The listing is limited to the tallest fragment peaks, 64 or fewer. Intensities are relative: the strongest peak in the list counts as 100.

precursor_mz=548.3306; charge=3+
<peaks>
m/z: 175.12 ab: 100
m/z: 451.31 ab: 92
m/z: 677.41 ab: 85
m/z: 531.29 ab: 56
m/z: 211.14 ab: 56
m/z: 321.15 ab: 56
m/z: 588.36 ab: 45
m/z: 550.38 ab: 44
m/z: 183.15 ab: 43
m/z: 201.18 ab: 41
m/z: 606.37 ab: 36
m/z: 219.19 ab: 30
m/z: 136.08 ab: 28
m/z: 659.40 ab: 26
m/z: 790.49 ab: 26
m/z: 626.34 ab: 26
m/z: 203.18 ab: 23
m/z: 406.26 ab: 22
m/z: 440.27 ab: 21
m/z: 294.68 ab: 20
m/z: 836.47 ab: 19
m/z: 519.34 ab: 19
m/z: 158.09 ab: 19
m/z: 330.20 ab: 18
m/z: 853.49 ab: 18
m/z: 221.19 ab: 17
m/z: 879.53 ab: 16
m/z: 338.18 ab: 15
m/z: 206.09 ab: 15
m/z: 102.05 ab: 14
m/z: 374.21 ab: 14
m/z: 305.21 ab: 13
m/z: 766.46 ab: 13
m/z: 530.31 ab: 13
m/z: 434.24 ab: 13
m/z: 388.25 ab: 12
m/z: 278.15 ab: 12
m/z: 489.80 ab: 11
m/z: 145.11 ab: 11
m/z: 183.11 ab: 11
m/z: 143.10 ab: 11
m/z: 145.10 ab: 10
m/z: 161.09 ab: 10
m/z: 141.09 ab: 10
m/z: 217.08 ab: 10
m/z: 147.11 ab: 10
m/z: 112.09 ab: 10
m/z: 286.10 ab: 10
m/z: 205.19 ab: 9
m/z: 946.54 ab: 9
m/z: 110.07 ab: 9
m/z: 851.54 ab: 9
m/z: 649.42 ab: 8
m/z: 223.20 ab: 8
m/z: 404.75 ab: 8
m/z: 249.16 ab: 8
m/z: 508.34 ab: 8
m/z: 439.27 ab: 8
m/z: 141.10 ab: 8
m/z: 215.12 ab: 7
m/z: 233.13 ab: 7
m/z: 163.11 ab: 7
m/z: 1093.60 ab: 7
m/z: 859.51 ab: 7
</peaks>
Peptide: [iTRAQ8plex]-TISAISSEVK[iTRAQ8plex]
Confidence in the match: confident, 99%
PTMs: an iTRAQ 8-plex tag on the N-terminus and an iTRAQ 8-plex tag on K10
Elemental formula: C58[13C]14H127N17[15N]2O23
Calculated mass: 1641.9763 Da
Precursor error: -3.8 ppm
Explained intensity: 35%
Cleavages seen: 8 of 9
Precursor neutral mass: 1641.970 Da
Order not shown by the fragments: S7-E8
Annotated peaks:
<peaks>
m/z: 175.12 ab: 100 id: ?
m/z: 451.31 ab: 92 id: y_1+
m/z: 677.41 ab: 85 id: b_4+
m/z: 531.29 ab: 56 id: ?
m/z: 211.14 ab: 56 id: ?
m/z: 321.15 ab: 56 id: ?
m/z: 588.36 ab: 45 id: b_3-H2O+
m/z: 550.38 ab: 44 id: y_2+
m/z: 183.15 ab: 43 id: ?
m/z: 201.18 ab: 41 id: ?
m/z: 606.37 ab: 36 id: b_3+
m/z: 219.19 ab: 30 id: ?
m/z: 136.08 ab: 28 id: ?
m/z: 659.40 ab: 26 id: b_4-H2O+
m/z: 790.49 ab: 26 id: b_5+
m/z: 626.34 ab: 26 id: ?
m/z: 203.18 ab: 23 id: ?
m/z: 406.26 ab: 22 id: b_1+
m/z: 440.27 ab: 21 id: ?
m/z: 294.68 ab: 20 id: ?
m/z: 836.47 ab: 19 id: ?
m/z: 519.34 ab: 19 id: b_2+
m/z: 158.09 ab: 19 id: ?
m/z: 330.20 ab: 18 id: ?
m/z: 853.49 ab: 18 id: y_5+
m/z: 221.19 ab: 17 id: ?
m/z: 879.53 ab: 16 id: ?
m/z: 338.18 ab: 15 id: ?
m/z: 206.09 ab: 15 id: ?
m/z: 102.05 ab: 14 id: imm(E)
m/z: 374.21 ab: 14 id: ?
m/z: 305.21 ab: 13 id: tag ion
m/z: 766.46 ab: 13 id: y_4+
m/z: 530.31 ab: 13 id: ?
m/z: 434.24 ab: 13 id: ?
m/z: 388.25 ab: 12 id: ?
m/z: 278.15 ab: 12 id: ?
m/z: 489.80 ab: 11 id: ?
m/z: 145.11 ab: 11 id: ?
m/z: 183.11 ab: 11 id: ?
m/z: 143.10 ab: 11 id: ?
m/z: 145.10 ab: 10 id: ?
m/z: 161.09 ab: 10 id: ?
m/z: 141.09 ab: 10 id: ?
m/z: 217.08 ab: 10 id: ?
m/z: 147.11 ab: 10 id: ?
m/z: 112.09 ab: 10 id: ?
m/z: 286.10 ab: 10 id: ?
m/z: 205.19 ab: 9 id: ?
m/z: 946.54 ab: 9 id: b_7-H2O+
m/z: 110.07 ab: 9 id: ?
m/z: 851.54 ab: 9 id: ?
m/z: 649.42 ab: 8 id: a_4+
m/z: 223.20 ab: 8 id: ?
m/z: 404.75 ab: 8 id: ?
m/z: 249.16 ab: 8 id: ?
m/z: 508.34 ab: 8 id: ?
m/z: 439.27 ab: 8 id: ?
m/z: 141.10 ab: 8 id: ?
m/z: 215.12 ab: 7 id: ?
m/z: 233.13 ab: 7 id: ?
m/z: 163.11 ab: 7 id: ?
m/z: 1093.60 ab: 7 id: b_8+
m/z: 859.51 ab: 7 id: b_6-H2O+
</peaks>

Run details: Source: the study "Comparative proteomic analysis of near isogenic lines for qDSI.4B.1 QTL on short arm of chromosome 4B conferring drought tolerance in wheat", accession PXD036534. The sample was taken from Triticum aestivum. Flag leaf protein extracted in SDS buffer, chloroform/methanol precipitated, trypsin digested, reduced/alkylated (TCEP/MMTS), iTRAQ 8-plex labelled and pooled; high-pH C18 fractionation into 12 fractions; nanoLC C18 on Q Exactive HF, data-dependent MS/MS. For digestion, trypsin was used. The experiment used Q Exactive HF as its mass spectrometer.